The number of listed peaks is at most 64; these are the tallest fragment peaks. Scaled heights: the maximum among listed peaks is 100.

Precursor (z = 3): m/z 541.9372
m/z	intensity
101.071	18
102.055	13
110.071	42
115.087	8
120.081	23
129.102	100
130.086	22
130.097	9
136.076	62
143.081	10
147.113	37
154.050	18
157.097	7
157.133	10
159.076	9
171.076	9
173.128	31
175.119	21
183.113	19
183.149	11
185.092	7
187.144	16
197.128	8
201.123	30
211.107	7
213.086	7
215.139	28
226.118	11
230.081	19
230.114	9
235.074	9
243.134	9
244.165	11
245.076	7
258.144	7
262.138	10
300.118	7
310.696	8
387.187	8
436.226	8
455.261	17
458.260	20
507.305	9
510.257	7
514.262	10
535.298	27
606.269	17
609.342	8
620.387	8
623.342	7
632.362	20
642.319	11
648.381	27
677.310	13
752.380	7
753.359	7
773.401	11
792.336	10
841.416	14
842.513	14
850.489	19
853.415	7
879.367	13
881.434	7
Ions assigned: {"y1+": 147.113, "y5+": 606.269, "y6+": 677.310, "y7+": 792.336, "y8+": 879.367, "b5+": 436.226, "b6+": 535.298, "b7+": 648.381, "y1-H2O+": 129.102, "y1-NH3+": 130.086, "y2-H2O+": 258.144, "y3-NH3+": 387.187, "a6+": 507.305, "a7+": 620.387, "int PSD": 300.118, "imm(Q)": 101.071, "imm(E)": 102.055, "imm(H)": 110.071}
Proposed sequence: LGAHGVLPSDASDQEK (0.99)
Mods: none
Chemical formula: C68H110N20O26
Calculated monoisotopic mass: 1622.7900 Da
Bonds covered: 8 of 15
Order not fixed by the main ion series: L1-G5, S12-E15

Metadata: Sample: Drosophila melanogaster. Proteins were subjected to digestion with trypsin. Data were collected with HCD fragmentation on Q Exactive.